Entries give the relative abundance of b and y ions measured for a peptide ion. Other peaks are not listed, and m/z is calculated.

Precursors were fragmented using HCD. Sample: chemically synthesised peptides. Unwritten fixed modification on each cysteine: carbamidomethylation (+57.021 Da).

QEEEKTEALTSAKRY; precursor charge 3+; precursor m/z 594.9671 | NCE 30
182.08 143 (y1)
258.11 95 (b2)
312.68 190 (y5^2)
338.18 95 (y2)
363.20 333 (y6^2)
419.74 95 (y7^2)
455.26 95 (y8^2)
466.28 143 (y3)
537.31 238 (y4)
570.31 190 (y10^2)
624.35 761 (y5)
634.35 190 (y11^2)
698.88 143 (y12^2)
725.39 999 (y6)
763.40 285 (y13^2)
827.92 95 (y14^2)
838.48 190 (y7)
909.52 95 (y8)
945.42 48 (b8)
1038.56 48 (y9)

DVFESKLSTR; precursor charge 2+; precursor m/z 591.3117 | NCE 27
215.10 187 (b2)
362.17 125 (b3)
363.20 125 (y3)
476.28 187 (y4)
484.26 999 (y8^2)
491.21 62 (b4)
533.80 187 (y9^2)
604.38 125 (y5)
691.41 437 (y6)
820.45 375 (y7)
967.52 375 (y8)

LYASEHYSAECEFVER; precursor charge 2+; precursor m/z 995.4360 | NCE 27
175.12 190 (y1)
277.15 200 (b2)
304.16 50 (y2)
348.19 60 (b3)
550.30 100 (y4)
701.33 450 (b6)
713.81 460 (y11^2)
821.84 230 (y13^2)
839.37 160 (y6)
857.36 669 (y14^2)
864.39 380 (b7)
938.89 310 (y15^2)
951.42 80 (b8)
968.41 270 (y7)
1039.45 240 (y8)
1126.48 999 (y9)
1289.55 879 (y10)
1426.61 400 (y11)
1555.65 90 (y12)
1642.68 70 (y13)

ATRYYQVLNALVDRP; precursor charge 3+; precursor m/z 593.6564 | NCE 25
116.07 100 (y1)
272.17 90 (y2)
300.18 50 (y5^2)
329.19 20 (b3)
335.70 10 (y6^2)
387.20 290 (y3)
392.19 340 (b6^2)
441.73 420 (b7^2)
449.26 40 (y8^2)
486.27 889 (y4)
492.26 30 (b4)
498.27 220 (b8^2)
555.29 250 (b9^2)
590.81 629 (b10^2)
599.35 699 (y5)
647.35 20 (b11^2)
655.32 60 (b5)
670.39 390 (y6)
783.38 390 (b6)
784.43 999 (y7)
832.45 190 (b14^2)
854.46 50 (y14^2)
882.45 689 (b7)
897.52 230 (y8)
995.53 180 (b8)
1109.57 50 (b9)
1180.61 80 (b10)

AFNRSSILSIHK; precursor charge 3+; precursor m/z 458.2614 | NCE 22
147.11 70 (y1)
219.11 110 (b2)
242.65 50 (y4^2)
245.13 30 (b4^2)
284.17 100 (y2)
299.19 260 (y5^2)
332.16 80 (b6^2)
355.73 70 (y6^2)
388.71 100 (b7^2)
397.26 80 (y3)
399.25 20 (y7^2)
445.25 50 (b8^2)
484.29 679 (y4)
488.76 30 (b9^2)
489.26 40 (b4)
520.81 30 (y9^2)
576.29 20 (b5)
577.84 999 (y10^2)
597.37 729 (y5)
613.84 60 (b11^2)
651.37 300 (y11^2)
663.32 400 (b6)
710.46 70 (y6)
776.40 460 (b7)
797.49 20 (y7)
889.49 30 (b8)
1089.61 20 (b10)

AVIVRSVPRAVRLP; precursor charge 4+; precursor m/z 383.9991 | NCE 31
171.11 110 (b2)
356.23 10 (y6^2)
385.26 30 (y3)
417.27 569 (y11^3)
454.96 999 (y12^3)
487.98 40 (y13^3)
489.81 10 (b9^2)
497.81 60 (y9^2)
555.36 50 (y5)
575.86 400 (y10^2)
625.40 230 (y11^2)
626.40 60 (b6)
681.94 10 (y12^2)

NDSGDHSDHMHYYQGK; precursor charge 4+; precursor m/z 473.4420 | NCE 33
147.11 430 (y1)
204.13 659 (y2)
230.08 320 (b2)
329.66 220 (y5^2)
332.19 430 (y3)
355.16 120 (y8^3)
398.19 809 (y6^2)
422.52 60 (y10^3)
463.71 310 (y7^2)
468.20 619 (y11^3)
495.26 739 (y4)
506.55 200 (y12^3)
525.55 909 (y13^3)
532.24 519 (y8^2)
554.56 999 (y14^3)
592.91 280 (y15^3)
633.27 579 (y10^2)
658.32 869 (y5)
701.80 190 (y11^2)
780.28 70 (b13^2)
787.83 110 (y13^2)
795.38 470 (y6)
926.42 120 (y7)

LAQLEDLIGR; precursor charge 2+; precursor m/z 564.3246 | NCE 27
175.12 51 (y1)
185.13 500 (b2)
232.14 615 (y2)
313.19 909 (b3)
345.22 320 (y3)
351.69 26 (y6^2)
426.27 141 (b4)
458.31 256 (y4)
472.26 538 (y8^2)
507.78 128 (y9^2)
555.31 102 (b5)
573.34 512 (y5)
670.34 38 (b6)
702.38 935 (y6)
783.42 38 (b7)
815.46 999 (y7)
896.51 13 (b8)
943.52 371 (y8)
1014.56 166 (y9)